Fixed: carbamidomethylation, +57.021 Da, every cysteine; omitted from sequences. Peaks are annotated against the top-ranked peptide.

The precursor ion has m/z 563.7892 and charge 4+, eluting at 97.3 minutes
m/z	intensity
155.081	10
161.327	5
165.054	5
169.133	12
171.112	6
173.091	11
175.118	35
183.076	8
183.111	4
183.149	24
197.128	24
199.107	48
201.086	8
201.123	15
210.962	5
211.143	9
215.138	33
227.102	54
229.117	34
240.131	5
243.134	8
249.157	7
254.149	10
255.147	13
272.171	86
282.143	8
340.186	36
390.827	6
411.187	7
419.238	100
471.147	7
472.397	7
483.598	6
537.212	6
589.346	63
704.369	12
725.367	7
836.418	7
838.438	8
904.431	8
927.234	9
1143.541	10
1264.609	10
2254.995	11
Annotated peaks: {"175.118": "y1 +R", "272.171": "y2 +P", "419.238": "y3 +F", "589.346": "y5 +GL", "704.369": "y6 +D", "1143.541": "y9 +EFY", "197.128": "b2 +VP", "255.147": "y2-NH3", "169.133": "a2", "171.112": "internal GL", "199.107": "internal PE-CO", "215.138": "internal EL-CO", "227.102": "internal PE", "243.134": "internal EL", "340.186": "internal PEL"}
Putative peptide: VPELYEIHKEFYDGLFPR
How sure: 90%
Modified residues: none
Molecular formula: C108H154N24O29
Calculated mass: 2251.1314 Da
Precursor error: -1.6 ppm
Share of listed intensity explained: 67%
Backbone bonds with an ion: 7 of 17
Taxon: Homo sapiens
Residues the ladder does not order: V1-P2, E3-K9, E10-Y12, G14-L15

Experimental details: Derived from Homo sapiens. Peptides were produced with trypsin as the protease. Acquired with HCD fragmentation.